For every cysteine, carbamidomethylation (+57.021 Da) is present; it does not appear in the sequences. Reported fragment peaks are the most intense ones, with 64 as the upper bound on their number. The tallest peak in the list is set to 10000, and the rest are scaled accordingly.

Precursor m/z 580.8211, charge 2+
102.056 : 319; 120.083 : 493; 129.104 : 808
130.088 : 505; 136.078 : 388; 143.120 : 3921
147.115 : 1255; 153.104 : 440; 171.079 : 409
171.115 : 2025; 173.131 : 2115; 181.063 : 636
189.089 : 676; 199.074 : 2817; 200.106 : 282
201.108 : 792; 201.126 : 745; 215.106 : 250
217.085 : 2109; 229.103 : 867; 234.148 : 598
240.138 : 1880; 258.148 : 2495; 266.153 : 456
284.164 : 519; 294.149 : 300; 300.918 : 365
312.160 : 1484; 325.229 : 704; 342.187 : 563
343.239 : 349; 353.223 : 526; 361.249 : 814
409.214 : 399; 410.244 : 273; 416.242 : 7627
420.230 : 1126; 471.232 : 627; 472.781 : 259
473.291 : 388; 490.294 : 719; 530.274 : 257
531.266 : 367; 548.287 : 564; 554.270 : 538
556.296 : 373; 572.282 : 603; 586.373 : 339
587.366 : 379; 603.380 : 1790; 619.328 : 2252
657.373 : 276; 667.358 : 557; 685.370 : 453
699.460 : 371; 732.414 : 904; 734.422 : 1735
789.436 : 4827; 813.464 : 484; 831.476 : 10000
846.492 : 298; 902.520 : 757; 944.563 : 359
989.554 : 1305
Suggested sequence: ESIPMLETLK
Confidence: good
Modified residues: none | Elemental formula: C51H89N11O17S | Monoisotopic mass: 1159.6159 Da | Organism: Brochothrix thermosphacta
Ion assignments: {"y1": 147.115, "y3": 361.249, "y4": 490.294, "y5": 603.380, "y6": 734.422, "y7": 831.476, "y7^2": 416.242, "y8": 944.563, "y8^2": 472.781, "b2": 217.085, "y1-H2O": 129.104, "y1-NH3": 130.088, "y3-H2O": 343.239, "y7-H2O": 813.464, "b2-H2O": 199.074, "b3-H2O": 312.160, "b4-H2O": 409.214, "a1": 102.056, "a2": 189.089, "internal SI-CO": 173.131, "internal PM-CO": 201.108, "internal SI": 201.126, "internal PM": 229.103, "internal IPM": 342.187, "internal PMLE": 471.232, "internal PMLET": 572.282, "internal PMLETL": 685.370}
Probable co-eluting peptide: GLSLGIAQWSK [z=2] - b2 171.115, y2 234.148, b3 258.148, y3 420.230, y4 548.287, y5 619.328, y6 732.414, y7 789.436, y8 902.520, y9 989.554

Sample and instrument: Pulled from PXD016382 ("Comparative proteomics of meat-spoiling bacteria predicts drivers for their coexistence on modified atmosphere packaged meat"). The sample: material: bacterial cells; medium: meat simulation medium; time: exponential growth phase. Proteolytic enzyme: trypsin. Mass spectrometer Q Exactive HF-X, fragmentation HCD.